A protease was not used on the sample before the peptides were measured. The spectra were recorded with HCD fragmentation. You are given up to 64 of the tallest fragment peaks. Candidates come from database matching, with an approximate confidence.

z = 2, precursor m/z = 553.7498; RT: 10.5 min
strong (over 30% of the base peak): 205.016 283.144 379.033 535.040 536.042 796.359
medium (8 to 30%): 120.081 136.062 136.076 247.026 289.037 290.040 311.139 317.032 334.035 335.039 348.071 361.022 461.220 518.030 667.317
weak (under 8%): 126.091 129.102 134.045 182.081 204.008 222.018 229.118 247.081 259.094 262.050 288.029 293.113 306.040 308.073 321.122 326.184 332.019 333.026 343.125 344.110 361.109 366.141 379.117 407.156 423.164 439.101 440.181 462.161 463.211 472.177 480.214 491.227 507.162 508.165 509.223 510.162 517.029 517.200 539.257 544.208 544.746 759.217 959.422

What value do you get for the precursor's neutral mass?
Take the m/z, subtract 1.00728, multiply what remains by 2, and you get 1105.485 Da.

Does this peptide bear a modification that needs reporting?
No modification to report.

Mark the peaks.
182.081 y1; 539.257 y4; 667.317 y5; 796.359 y6; 959.422 y7; 480.214 y7++; 311.139 b2; 440.181 b3; 463.211 b7++; 283.144 a2; 544.746 precursor-H2O++; 120.081 imm F; 136.076 imm Y

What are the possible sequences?
  FYEQNSRY - firm

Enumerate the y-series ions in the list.
y1, y4, y5, y6 and y7.

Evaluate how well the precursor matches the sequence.
The calculated value is m/z 553.7487, and the resulting error is +2.0 ppm.